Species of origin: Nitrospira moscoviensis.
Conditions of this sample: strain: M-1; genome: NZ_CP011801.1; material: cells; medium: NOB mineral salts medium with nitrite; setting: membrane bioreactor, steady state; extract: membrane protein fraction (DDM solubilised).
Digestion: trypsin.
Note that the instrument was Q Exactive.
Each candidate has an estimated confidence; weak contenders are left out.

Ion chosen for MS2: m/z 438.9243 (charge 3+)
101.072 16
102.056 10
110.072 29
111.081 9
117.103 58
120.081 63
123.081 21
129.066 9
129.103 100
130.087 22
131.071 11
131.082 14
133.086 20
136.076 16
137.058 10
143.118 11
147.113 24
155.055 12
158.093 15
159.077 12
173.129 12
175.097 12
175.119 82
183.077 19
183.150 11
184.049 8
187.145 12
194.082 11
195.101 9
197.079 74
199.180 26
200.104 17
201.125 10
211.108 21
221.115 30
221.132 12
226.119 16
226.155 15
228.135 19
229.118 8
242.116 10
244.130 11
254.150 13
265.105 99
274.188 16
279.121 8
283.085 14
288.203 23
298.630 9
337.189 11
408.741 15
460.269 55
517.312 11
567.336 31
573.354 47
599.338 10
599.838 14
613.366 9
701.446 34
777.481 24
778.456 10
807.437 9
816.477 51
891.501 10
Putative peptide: VQGTIDKLWVR [almost certain, 99%]
Elemental formula: C60H99N17O16 | Backbone bonds with an ion: 7 of 10 | Protein: RND-type efflux transporter, membrane-fusion protein (NITMOv2_3977, A0A0K2GHE9) | Order not shown by the fragments: V1-Q2, G3-I5
Assignments: imm(Q) at 101.072, y1-NH3 at 158.093, y1 at 175.119, b2-NH3 at 211.108, b2 at 228.135, y2 at 274.188, y6²⁺ at 408.741, y3 at 460.269, y4 at 573.354, y10-H2O²⁺ at 599.338, y10-NH3²⁺ at 599.838, y5 at 701.446, y6 at 816.477